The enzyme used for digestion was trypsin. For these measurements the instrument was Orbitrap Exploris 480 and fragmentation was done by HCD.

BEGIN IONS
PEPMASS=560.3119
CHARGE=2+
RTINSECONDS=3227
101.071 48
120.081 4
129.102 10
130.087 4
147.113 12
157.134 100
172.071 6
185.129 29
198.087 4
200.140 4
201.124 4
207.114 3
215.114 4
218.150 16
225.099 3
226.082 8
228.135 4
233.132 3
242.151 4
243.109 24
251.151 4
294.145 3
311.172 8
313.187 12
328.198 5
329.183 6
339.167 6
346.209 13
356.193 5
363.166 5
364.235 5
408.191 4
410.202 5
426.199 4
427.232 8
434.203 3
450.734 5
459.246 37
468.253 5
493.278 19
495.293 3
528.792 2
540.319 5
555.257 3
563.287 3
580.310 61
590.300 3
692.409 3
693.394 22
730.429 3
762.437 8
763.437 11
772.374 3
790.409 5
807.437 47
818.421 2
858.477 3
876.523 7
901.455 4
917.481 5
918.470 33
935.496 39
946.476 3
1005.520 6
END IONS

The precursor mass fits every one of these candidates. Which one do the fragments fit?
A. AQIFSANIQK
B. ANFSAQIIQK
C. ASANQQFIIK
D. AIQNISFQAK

AIQNISFQAK, option D. In terms of matched b and y ions, the counts are 3 for A, 1 for B, 1 for C and 13 for D.

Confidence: near certain
Peak labels:
101.07  Q immonium
120.08  F immonium
129.10  y1-H2O+
130.09  y1-NH3+
147.11  y1+
157.13  a2+
185.13  b2+
200.14  y2-H2O+
201.12  y2-NH3+
215.11  int(QN-CO)
218.15  y2+
228.14  int(NI)
242.15  int(IQ)
243.11  int(QN)
313.19  b3+
328.20  y3-H2O+
329.18  y3-NH3+
346.21  y3+
356.19  int(IQN)
363.17  int(SFQ)
410.20  b4-NH3+
427.23  b4+
434.20  int(SFQA)
459.25  y8-H2O++
468.25  y8++
493.28  y4+
540.32  b5+
563.29  y5-NH3+
580.31  y5+
693.39  y6+
790.41  y7-NH3+
807.44  y7+
917.48  y8-H2O+
918.47  y8-NH3+
935.50  y8+